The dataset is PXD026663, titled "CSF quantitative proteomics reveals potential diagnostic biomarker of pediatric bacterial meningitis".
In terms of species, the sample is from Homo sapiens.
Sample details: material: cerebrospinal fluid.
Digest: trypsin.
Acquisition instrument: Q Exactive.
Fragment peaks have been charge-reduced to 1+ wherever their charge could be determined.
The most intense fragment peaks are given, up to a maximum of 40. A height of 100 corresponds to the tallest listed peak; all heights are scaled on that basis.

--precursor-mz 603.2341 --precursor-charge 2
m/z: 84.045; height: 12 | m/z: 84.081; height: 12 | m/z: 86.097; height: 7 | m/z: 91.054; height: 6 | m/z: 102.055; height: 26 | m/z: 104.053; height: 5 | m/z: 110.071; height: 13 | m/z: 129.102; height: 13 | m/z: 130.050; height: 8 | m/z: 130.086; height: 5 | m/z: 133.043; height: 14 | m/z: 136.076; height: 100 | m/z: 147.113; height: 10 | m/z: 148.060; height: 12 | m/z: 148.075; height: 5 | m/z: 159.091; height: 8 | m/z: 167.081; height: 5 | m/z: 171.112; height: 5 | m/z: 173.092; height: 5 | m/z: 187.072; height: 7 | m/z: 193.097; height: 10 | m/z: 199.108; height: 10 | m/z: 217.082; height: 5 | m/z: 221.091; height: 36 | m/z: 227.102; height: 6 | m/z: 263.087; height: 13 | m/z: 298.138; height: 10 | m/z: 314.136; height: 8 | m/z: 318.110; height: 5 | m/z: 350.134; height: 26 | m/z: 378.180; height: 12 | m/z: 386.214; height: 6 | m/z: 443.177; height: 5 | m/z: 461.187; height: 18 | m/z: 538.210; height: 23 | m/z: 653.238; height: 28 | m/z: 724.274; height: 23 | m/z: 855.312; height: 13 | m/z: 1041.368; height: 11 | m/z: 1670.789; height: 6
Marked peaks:
148.060,y1
263.087,y2
461.187,y4
187.072,b2
130.050,y1-H2O
443.177,y4-H2O
102.055,a1
84.045,imm E-H2O
133.043,imm C(cam)
Top hit: EGTC(+57.02)PEAPTDE
Estimated confidence: 0.85
Alternatives: other (0.15)
PTMs: carbamidomethylation on C4
Formula: C47H72N12O23S
Error: -1.5 ppm
Share of listed intensity explained: 21%
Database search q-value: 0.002
Source protein: Serotransferrin (TF, P02787)
Protein positions: 347-357
Species: Homo sapiens
Neutral mass: 1204.454 Da
Peptide ends: one end was not made by the enzyme
Residues the ladder does not order: E1-G2, T3-A7, P8-T9